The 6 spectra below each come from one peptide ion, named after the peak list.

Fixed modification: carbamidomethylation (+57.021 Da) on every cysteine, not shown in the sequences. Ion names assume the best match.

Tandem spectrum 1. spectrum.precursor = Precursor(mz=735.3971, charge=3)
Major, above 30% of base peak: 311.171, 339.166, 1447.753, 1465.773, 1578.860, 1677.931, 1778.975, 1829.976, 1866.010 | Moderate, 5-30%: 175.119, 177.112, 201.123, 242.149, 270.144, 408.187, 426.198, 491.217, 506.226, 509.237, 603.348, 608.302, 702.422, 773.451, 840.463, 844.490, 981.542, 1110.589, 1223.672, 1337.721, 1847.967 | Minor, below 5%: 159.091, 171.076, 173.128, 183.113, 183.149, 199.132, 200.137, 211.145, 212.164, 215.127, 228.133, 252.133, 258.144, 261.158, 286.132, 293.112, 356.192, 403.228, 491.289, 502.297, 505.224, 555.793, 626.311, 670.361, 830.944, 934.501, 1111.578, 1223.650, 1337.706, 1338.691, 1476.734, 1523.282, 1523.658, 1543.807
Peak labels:
m/z 175.119: y1+
m/z 403.228: y3+
m/z 502.297: y4+
m/z 603.348: y5+
m/z 702.422: y6+
m/z 773.451: y7+
m/z 844.490: y8+
m/z 981.542: y9+
m/z 1110.589: y10+
m/z 555.793: y10++
m/z 1223.672: y11+
m/z 1337.721: y12+
m/z 1465.773: y13+
m/z 1578.860: y14+
m/z 1677.931: y15+
m/z 1778.975: y16+
m/z 1866.010: y17+
m/z 339.166: b4+
m/z 426.198: b5+
m/z 626.311: b7+
m/z 1447.753: y13-H2O+
m/z 830.944: y15-NH3++
m/z 408.187: b5-H2O+
m/z 509.237: b6-H2O+
m/z 608.302: b7-H2O+
m/z 311.171: a4+
m/z 173.128: int. LS-CO
m/z 183.113: int. LS-H2O
m/z 201.123: int. LS
m/z 228.133: int. NI
m/z 242.149: int. LQ
m/z 258.144: int. GLS
m/z 356.192: int. LQN
Likeliest peptide: (-17.03)-QGGLSTVLQNIEHAAVTVLDR (confidence 0.99)

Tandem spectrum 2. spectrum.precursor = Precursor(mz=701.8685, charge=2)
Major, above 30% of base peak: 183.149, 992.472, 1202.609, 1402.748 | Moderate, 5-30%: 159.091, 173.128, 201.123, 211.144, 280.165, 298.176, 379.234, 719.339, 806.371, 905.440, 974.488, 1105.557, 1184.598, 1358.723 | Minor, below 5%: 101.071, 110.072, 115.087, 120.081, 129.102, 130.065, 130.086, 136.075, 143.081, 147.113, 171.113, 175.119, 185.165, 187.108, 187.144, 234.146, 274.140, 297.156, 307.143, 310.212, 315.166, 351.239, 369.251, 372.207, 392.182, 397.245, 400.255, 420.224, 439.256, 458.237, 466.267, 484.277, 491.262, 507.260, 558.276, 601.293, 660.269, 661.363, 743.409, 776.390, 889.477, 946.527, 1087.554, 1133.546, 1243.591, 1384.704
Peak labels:
m/z 147.113: y1+
m/z 507.260: y4+
m/z 719.339: y6+
m/z 806.371: y7+
m/z 905.440: y8+
m/z 992.472: y9+
m/z 1105.557: y10+
m/z 1202.609: y11+
m/z 201.123: b2+
m/z 298.176: b3+
m/z 129.102: y1-H2O+
m/z 130.086: y1-NH3+
m/z 1087.554: y10-H2O+
m/z 1184.598: y11-H2O+
m/z 280.165: b3-H2O+
m/z 173.128: a2+
m/z 183.149: int. IP-CO
m/z 187.108: int. SV
m/z 211.144: int. IP
m/z 274.140: int. SVS
m/z 397.245: int. PLSV
m/z 484.277: int. PLSVS
Likeliest peptide: SIPLSVSPDCTVK (confidence 0.99)

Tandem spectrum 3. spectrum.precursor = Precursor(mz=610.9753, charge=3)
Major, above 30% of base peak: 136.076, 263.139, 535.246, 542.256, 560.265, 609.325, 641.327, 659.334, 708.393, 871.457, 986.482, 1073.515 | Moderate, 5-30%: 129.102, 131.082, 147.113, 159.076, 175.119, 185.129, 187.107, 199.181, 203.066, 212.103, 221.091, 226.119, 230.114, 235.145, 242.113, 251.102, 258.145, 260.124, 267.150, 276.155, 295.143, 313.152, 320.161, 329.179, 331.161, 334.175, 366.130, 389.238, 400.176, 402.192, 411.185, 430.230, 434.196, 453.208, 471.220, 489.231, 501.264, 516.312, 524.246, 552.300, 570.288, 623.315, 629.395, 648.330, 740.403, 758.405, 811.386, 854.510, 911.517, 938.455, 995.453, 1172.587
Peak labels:
m/z 147.113: y1+
m/z 276.155: y2+
m/z 389.238: y3+
m/z 552.300: y4+
m/z 609.325: y5+
m/z 708.393: y6+
m/z 871.457: y7+
m/z 986.482: y8+
m/z 1073.515: y9+
m/z 1172.587: y10+
m/z 159.076: b2+
m/z 230.114: b3+
m/z 331.161: b4+
m/z 489.231: b6+
m/z 560.265: b7+
m/z 659.334: b8+
m/z 758.405: b9+
m/z 129.102: y1-H2O+
m/z 258.145: y2-H2O+
m/z 212.103: b3-H2O+
m/z 313.152: b4-H2O+
m/z 471.220: b6-H2O+
m/z 542.256: b7-H2O+
m/z 641.327: b8-H2O+
m/z 131.082: a2+
m/z 187.107: int. VS
m/z 203.066: int. SD
m/z 221.091: int. GY
m/z 235.145: int. YV-CO
m/z 242.113: int. SAT-H2O
m/z 260.124: int. SAT
m/z 263.139: int. YV
m/z 320.161: int. YVG
m/z 334.175: int. GYL
m/z 366.130: int. SDY
m/z 136.076: immonium Y
Likeliest peptide: ASATSAAVVSDYVGYLEK (confidence 0.99)

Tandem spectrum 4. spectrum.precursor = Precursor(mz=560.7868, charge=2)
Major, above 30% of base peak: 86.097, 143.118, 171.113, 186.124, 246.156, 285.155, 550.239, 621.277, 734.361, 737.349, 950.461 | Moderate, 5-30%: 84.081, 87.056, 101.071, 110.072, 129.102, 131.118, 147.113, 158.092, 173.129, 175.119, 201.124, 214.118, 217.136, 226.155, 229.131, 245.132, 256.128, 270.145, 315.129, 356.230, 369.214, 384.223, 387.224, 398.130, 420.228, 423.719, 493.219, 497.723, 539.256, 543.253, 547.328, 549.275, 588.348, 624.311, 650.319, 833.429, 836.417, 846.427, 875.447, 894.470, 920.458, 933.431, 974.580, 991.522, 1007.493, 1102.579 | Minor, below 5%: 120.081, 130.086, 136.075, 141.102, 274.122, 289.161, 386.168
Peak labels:
m/z 147.113: y1+
m/z 420.228: y3+
m/z 549.275: y4+
m/z 650.319: y5+
m/z 737.349: y6+
m/z 836.417: y7+
m/z 950.461: y8+
m/z 171.113: b2+
m/z 285.155: b3+
m/z 384.223: b4+
m/z 129.102: y1-H2O+
m/z 130.086: y1-NH3+
m/z 933.431: y8-NH3+
m/z 143.118: a2+
m/z 356.230: a4+
m/z 186.124: int. VN-CO
m/z 214.118: int. VN
m/z 274.122: int. CL
m/z 84.081: immonium K-NH3
m/z 86.097: immonium L/I
m/z 87.056: immonium N
Likeliest peptide: AVNVSTECLK (confidence 0.99)

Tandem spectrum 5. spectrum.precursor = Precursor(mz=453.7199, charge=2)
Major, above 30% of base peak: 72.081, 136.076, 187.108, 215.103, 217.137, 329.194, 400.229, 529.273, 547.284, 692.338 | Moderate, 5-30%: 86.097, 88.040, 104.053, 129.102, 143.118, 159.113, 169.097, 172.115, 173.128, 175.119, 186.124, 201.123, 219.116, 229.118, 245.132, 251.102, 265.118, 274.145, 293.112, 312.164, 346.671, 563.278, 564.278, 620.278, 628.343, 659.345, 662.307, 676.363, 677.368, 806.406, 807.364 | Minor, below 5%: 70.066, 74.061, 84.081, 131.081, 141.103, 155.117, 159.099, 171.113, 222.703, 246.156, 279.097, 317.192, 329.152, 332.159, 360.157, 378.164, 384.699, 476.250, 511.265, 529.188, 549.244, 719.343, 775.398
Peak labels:
m/z 175.119: y1+
m/z 329.194: y3+
m/z 400.229: y4+
m/z 529.273: y5+
m/z 692.338: y6+
m/z 346.671: y6++
m/z 807.364: y7+
m/z 215.103: b2+
m/z 378.164: b3+
m/z 312.164: y3-NH3+
m/z 511.265: y5-H2O+
m/z 360.157: b3-H2O+
m/z 187.108: a2+
m/z 141.103: int. AP-CO
m/z 169.097: int. AP
m/z 251.102: int. DY-CO
m/z 265.118: int. YE-CO
m/z 279.097: int. DY
m/z 293.112: int. YE
m/z 70.066: immonium P
m/z 72.081: immonium V
m/z 88.040: immonium D
m/z 136.076: immonium Y
Likeliest peptide: VDYEAPGR (confidence 0.99)

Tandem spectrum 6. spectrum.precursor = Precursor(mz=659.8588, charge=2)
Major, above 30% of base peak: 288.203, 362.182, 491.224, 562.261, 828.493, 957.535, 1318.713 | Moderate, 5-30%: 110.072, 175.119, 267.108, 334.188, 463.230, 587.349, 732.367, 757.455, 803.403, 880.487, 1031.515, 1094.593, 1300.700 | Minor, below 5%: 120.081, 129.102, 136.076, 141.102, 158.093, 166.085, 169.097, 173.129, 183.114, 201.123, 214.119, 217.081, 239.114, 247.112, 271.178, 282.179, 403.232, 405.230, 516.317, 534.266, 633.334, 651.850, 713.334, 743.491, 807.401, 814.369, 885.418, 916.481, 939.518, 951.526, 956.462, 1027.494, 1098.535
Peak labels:
m/z 175.119: y1+
m/z 288.203: y2+
m/z 403.232: y3+
m/z 516.317: y4+
m/z 587.349: y5+
m/z 757.455: y7+
m/z 828.493: y8+
m/z 957.535: y9+
m/z 1094.593: y10+
m/z 362.182: b3+
m/z 491.224: b4+
m/z 562.261: b5+
m/z 732.367: b7+
m/z 803.403: b8+
m/z 916.481: b9+
m/z 1031.515: b10+
m/z 158.093: y1-NH3+
m/z 271.178: y2-NH3+
m/z 939.518: y9-H2O+
m/z 334.188: a3+
m/z 463.230: a4+
m/z 534.266: a5+
m/z 1318.713: parent+
m/z 239.114: int. HE-CO
m/z 267.108: int. HE
m/z 110.072: immonium H
Likeliest peptide: (-17.03)-QIHEAVAAIDLR (confidence 0.99)

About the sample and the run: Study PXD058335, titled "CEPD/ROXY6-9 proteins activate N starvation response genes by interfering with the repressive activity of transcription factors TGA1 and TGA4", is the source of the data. The sample originates from Arabidopsis thaliana. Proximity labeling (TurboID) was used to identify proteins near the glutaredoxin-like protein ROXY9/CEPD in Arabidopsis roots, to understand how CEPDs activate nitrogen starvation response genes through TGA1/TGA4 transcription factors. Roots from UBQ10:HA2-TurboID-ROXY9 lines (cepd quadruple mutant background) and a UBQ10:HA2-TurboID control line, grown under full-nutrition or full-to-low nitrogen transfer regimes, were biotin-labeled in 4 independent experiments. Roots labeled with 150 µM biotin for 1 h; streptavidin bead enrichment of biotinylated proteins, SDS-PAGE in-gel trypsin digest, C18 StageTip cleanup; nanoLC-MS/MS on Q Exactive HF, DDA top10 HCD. Proteins were subjected to digestion with trypsin. The data come from Q Exactive HF. Charge deconvolution was applied to those fragments whose charge was readable.